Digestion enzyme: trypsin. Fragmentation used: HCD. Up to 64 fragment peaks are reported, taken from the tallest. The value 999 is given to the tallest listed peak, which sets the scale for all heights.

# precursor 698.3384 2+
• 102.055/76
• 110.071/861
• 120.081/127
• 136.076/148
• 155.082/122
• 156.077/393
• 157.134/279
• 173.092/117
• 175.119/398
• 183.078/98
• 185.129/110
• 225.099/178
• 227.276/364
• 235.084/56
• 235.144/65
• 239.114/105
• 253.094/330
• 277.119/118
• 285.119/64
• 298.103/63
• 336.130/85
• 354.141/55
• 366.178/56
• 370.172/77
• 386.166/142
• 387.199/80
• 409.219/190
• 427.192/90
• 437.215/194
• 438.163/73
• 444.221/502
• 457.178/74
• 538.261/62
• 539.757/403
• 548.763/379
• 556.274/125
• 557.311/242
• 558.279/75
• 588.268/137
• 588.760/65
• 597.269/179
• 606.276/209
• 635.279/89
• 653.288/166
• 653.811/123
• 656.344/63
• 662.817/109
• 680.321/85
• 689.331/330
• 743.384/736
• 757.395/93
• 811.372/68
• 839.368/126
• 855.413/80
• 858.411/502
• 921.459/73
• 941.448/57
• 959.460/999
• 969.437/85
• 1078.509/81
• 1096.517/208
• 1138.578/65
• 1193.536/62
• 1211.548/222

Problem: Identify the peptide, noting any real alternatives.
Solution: ALDHTDWLGPDR
Chance of being right: 99%
Also possible: nothing close

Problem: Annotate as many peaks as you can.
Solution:
mz,ion
175.119,y1 +R
387.199,y3 +PD
444.221,y4 +G
743.384,y6 +WL
858.411,y7 +D
959.460,y8 +T
1096.517,y9 +H
548.763,y9^2+
1211.548,y10 +D
606.276,y10^2+
662.817,y11^2+ +L
185.129,b2 +AL
437.215,b4 +DH
538.261,b5 +T
653.288,b6 +D
839.368,b7 +W
370.172,y3-17
427.192,y4-17
941.448,y8-18
1078.509,y9-18
539.757,y9-18^2+
1193.536,y10-18
597.269,y10-18^2+
653.811,y11-18^2+
635.279,b6-18
157.134,a2
409.219,a4
811.372,a7
689.331,precursor-18^2+
155.082,int GP
225.099,int DH-28
239.114,int HT
253.094,int DH
336.130,int DHT-18
354.141,int DHT
366.178,int LDH
110.071,imm H

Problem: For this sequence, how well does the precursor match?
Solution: m/z (calc) = 698.3362; error = +3.1 ppm.

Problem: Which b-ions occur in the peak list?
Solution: b2, b4, b5, b6 and b7.